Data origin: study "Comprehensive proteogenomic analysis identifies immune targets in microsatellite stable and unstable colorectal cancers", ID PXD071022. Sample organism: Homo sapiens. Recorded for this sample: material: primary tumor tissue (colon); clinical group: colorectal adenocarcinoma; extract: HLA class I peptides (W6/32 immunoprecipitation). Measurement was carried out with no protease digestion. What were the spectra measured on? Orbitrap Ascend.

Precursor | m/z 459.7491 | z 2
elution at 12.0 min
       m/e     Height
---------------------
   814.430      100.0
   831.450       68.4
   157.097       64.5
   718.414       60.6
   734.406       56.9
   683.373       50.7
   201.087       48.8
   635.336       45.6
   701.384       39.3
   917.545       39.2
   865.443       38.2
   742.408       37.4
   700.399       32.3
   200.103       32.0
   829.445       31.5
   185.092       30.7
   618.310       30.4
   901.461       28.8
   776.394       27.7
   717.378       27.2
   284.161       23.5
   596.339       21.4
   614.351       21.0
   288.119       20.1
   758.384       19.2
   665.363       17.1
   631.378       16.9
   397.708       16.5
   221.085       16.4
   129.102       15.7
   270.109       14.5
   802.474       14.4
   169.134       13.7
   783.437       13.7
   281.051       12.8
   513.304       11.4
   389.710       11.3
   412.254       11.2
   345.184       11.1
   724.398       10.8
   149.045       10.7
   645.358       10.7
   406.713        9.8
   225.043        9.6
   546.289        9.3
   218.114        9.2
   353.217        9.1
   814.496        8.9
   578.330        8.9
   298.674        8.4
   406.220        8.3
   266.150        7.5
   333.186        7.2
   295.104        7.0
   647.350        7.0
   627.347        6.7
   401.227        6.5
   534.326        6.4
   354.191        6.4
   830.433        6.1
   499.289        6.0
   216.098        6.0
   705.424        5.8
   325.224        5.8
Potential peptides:
* SPVKTTSQA (prob. 0.99)
Mods: none
Formula: C38H67N11O15
Share of listed intensity explained: 57%
Bonds covered: 8 of 8
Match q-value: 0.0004
From protein: Nuclear factor NF-kappa-B p105 subunit (NFKB1, P19838)
Observed mass: 917.484 Da
Stretches of unproven order: none
Annotated peaks:
ion	m/z
y2	218.114
y6	635.336
y7	734.406
y8	831.450
b2	185.092
b3	284.161
b4	412.254
b5	513.304
b6	614.351
b7	701.384
b8	829.445
y2-H2O	200.103
y2-NH3	201.087
y3-NH3	288.119
y6-NH3	618.310
y7-NH3	717.378
y8-NH3	814.430
b3-H2O	266.150
b6-H2O	596.339
b6-H2O^2	298.674
b7-H2O	683.373
b8-H2O^2	406.220
b8-NH3^2	406.713
a2	157.097
internal SQ	216.098
internal PVK	325.224